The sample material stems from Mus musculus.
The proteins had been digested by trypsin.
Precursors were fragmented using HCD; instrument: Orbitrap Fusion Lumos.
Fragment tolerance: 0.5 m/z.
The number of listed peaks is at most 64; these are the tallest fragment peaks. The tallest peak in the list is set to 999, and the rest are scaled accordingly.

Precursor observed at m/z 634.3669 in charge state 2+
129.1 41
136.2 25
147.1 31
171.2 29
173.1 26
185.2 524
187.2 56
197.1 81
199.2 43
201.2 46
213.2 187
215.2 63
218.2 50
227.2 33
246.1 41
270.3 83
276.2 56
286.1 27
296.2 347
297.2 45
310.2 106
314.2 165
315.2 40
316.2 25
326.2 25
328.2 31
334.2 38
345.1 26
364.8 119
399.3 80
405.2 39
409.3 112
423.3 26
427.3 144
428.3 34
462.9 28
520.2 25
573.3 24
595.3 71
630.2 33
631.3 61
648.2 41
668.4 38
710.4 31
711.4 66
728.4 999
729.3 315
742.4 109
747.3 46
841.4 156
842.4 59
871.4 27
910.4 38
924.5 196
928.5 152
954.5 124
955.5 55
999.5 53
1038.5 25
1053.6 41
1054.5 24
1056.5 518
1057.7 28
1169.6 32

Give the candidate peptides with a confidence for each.
* LTVLIPPEETR (99%)

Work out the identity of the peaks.
187.2 (a2) | 197.1 (b2-H2O) | 215.2 (b2) | 276.2 (y2) | 286.1 (a3) | 296.2 (b3-H2O) | 314.2 (b3) | 364.8 (y6²⁺) | 399.3 (a4) | 405.2 (y3) | 409.3 (b4-H2O) | 427.3 (b4) | 428.3 (b4 M+1) | 631.3 (y5) | 710.4 (y6-H2O) | 711.4 (y6-NH3) | 728.4 (y6) | 729.3 (y6 M+1) | 841.4 (y7) | 842.4 (y7 M+1) | 954.5 (y8) | 955.5 (y8 M+1) | 1053.6 (y9) | 1054.5 (y9 M+1)

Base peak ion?
At m/z 728.4: y6, corresponding to the last 6 residues (PPEETR), charge 1+.

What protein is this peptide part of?
Kin of IRRE-like protein 1 (Kirrel1, Q80W68), residues 146 to 156.

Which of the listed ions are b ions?
b2, b3 and b4.

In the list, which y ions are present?
y2, y3, y5, y6, y7, y8 and y9.